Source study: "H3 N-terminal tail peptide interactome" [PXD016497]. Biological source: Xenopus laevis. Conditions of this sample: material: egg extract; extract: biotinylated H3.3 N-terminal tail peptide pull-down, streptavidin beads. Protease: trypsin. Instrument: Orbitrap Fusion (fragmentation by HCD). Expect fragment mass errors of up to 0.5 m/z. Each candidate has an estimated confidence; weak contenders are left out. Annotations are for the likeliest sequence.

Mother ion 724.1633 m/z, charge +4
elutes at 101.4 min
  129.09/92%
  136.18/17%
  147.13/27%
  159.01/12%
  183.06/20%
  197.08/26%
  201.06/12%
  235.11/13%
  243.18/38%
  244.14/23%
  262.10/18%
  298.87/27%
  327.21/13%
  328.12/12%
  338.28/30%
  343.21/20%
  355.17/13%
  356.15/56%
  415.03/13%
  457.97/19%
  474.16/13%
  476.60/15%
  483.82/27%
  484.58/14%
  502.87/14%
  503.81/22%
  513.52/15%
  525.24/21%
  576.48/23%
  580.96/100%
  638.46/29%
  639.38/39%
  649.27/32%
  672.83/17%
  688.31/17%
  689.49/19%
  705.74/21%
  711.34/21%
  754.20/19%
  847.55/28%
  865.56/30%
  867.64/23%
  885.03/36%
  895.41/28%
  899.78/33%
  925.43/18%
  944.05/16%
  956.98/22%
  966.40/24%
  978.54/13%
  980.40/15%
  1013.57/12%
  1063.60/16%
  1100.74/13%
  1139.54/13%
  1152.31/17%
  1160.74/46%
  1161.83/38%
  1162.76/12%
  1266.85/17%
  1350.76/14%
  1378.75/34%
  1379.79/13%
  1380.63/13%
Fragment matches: y1 +K 147.13; y2 +D 262.10; y4 +VI 474.16; y8 966.40; y8(2+) 483.82; y9 +P 1063.60; y10 +P 1160.74; y10(2+) 580.96; b3 +GGK 243.18; b4 +I 356.15; b13(2+) 711.34; b16(2+) +SIL 867.64; y1-H2O 129.09; b4-H2O 338.28; W immonium 159.01; y10 iso1 1161.83
Best candidate: GGKIPNPIRSWVDSILPPHILEVIDK - 0.90
Calculated mass: 2892.6225 Da; Bond coverage: 9 of 25; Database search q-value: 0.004; Precursor neutral mass: 2892.624 Da